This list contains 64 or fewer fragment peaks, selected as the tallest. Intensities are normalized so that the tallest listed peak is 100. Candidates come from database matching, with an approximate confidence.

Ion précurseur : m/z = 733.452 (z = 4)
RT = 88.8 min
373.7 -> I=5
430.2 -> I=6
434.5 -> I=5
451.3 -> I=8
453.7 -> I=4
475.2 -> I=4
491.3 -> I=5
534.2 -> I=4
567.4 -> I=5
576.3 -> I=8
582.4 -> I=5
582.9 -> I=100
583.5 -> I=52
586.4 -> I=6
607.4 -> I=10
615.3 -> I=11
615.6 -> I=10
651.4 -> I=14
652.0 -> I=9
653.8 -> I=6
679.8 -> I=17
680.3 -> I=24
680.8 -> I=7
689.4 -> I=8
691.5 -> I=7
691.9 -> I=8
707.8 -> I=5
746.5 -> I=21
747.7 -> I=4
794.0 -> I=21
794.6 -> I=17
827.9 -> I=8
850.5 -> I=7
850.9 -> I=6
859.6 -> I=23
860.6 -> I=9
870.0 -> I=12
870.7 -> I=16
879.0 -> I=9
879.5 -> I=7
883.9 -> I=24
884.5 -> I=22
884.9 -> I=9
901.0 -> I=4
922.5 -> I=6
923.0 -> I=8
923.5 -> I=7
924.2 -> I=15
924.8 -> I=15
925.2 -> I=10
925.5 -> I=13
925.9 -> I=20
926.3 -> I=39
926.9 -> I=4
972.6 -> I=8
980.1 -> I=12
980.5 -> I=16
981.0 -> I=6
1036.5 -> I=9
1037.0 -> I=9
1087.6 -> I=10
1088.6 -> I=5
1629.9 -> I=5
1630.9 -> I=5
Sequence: [+304.2071]-GITIGILDSGIDLGHPALK[+304.2071]K[+304.2071] [confident, 99%]
Modifications: a TMTpro tag on the N-terminus, a TMTpro tag on K19 and a TMTpro tag on K20
Chemical formula: C115[13C]21H231N27[15N]6O36
Explained intensity: 48%
Bond coverage: 14 of 19
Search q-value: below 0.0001
From protein: Outer membrane stress sensor protease DegS (KY5_2774, A0A291Q840)
Measured neutral mass: 2929.779 Da
Matched peaks:
373.7 -> I=5 = n/a
430.2 -> I=6 = n/a
434.5 -> I=5 = n/a
451.3 -> I=8 = y1
453.7 -> I=4 = n/a
475.2 -> I=4 = b2
491.3 -> I=5 = n/a
534.2 -> I=4 = n/a
567.4 -> I=5 = y10+++
576.3 -> I=8 = b3
582.4 -> I=5 = n/a
582.9 -> I=100 = y5++
583.5 -> I=52 = n/a
586.4 -> I=6 = n/a
607.4 -> I=10 = b10-H2O++
615.3 -> I=11 = n/a
615.6 -> I=10 = y12+++
651.4 -> I=14 = y6++
652.0 -> I=9 = n/a
653.8 -> I=6 = n/a
679.8 -> I=17 = n/a
680.3 -> I=24 = y7++
680.8 -> I=7 = n/a
689.4 -> I=8 = b4
691.5 -> I=7 = n/a
691.9 -> I=8 = n/a
707.8 -> I=5 = n/a
746.5 -> I=21 = b5
747.7 -> I=4 = b5 isotope
794.0 -> I=21 = y9++
794.6 -> I=17 = n/a
827.9 -> I=8 = n/a
850.5 -> I=7 = y10++
850.9 -> I=6 = n/a
859.6 -> I=23 = b6
860.6 -> I=9 = b6 isotope
870.0 -> I=12 = n/a
870.7 -> I=16 = n/a
879.0 -> I=9 = y11++
879.5 -> I=7 = n/a
883.9 -> I=24 = b15++
884.5 -> I=22 = n/a
884.9 -> I=9 = n/a
901.0 -> I=4 = n/a
922.5 -> I=6 = n/a
923.0 -> I=8 = y12++
923.5 -> I=7 = b16-H2O++
924.2 -> I=15 = n/a
924.8 -> I=15 = n/a
925.2 -> I=10 = n/a
925.5 -> I=13 = n/a
925.9 -> I=20 = n/a
926.3 -> I=39 = n/a
926.9 -> I=4 = n/a
972.6 -> I=8 = b7
980.1 -> I=12 = n/a
980.5 -> I=16 = y13++
981.0 -> I=6 = n/a
1036.5 -> I=9 = n/a
1037.0 -> I=9 = y14++
1087.6 -> I=10 = b8
1088.6 -> I=5 = b8 isotope
1629.9 -> I=5 = b14
1630.9 -> I=5 = b14 isotope

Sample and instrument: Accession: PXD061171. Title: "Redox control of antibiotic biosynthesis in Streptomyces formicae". The sample was obtained from Streptomyces formicae. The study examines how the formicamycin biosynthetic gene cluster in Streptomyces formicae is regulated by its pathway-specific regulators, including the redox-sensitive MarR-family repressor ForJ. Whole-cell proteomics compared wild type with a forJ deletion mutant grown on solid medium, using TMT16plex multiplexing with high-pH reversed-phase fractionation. Conditions of this sample: material: whole-cell biomass; medium: SFM agar; time: 5 days growth. The digestion used trypsin. Mass spectrometer: Orbitrap Eclipse. Fragmentation method: CID. Fragment m/z values are accurate only to about 0.5.